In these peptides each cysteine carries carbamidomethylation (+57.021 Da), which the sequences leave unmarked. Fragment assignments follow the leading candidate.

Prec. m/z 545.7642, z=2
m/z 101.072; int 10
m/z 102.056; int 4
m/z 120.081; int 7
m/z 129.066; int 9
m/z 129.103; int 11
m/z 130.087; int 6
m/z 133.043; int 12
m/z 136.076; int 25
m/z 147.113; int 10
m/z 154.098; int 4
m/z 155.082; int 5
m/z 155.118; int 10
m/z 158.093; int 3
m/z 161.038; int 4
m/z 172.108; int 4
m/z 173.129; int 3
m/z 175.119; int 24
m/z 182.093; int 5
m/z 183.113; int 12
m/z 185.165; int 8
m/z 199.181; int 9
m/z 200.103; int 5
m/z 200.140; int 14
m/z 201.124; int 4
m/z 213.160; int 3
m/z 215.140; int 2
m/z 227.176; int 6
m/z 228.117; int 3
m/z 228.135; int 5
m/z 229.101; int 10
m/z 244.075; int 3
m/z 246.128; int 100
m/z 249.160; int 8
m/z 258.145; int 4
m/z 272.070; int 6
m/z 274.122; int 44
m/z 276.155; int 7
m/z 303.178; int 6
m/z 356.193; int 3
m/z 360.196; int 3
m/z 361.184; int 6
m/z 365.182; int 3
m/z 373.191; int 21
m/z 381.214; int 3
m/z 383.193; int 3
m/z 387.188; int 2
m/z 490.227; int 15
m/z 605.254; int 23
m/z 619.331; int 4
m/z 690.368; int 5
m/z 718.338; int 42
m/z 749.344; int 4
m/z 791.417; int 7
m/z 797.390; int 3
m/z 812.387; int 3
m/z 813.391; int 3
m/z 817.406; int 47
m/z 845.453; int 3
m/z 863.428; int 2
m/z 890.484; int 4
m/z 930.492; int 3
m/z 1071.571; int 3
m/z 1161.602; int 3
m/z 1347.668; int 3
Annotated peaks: 246.13 a2 | 817.41 y7 | 274.12 b2 | 718.34 y6 | 175.12 y1 | 605.25 y5 | 373.19 b3 | 490.23 y4 | 133.04 a1 | 185.17 internal LV-CO | 361.18 y3 | 102.06 immonium E | 930.49 y8 | 213.16 internal LV | 158.09 y1-NH3
Sequence: CLVIDEADR
Conf.: 0.99
Competing matches: none in contention
PTMs: only the fixed ones; Molecular formula: C44H75N13O17S; Mass error: +1.3 ppm; Intensity explained: 55%; Cleavages seen: 7 of 8; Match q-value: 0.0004; Order not shown by the fragments: A7-D8

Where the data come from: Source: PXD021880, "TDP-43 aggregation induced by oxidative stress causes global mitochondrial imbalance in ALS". Sample organism: Mus musculus. Protease for the digest: trypsin. The instrument was Q Exactive HF. Charge deconvolution was applied to those fragments whose charge was readable.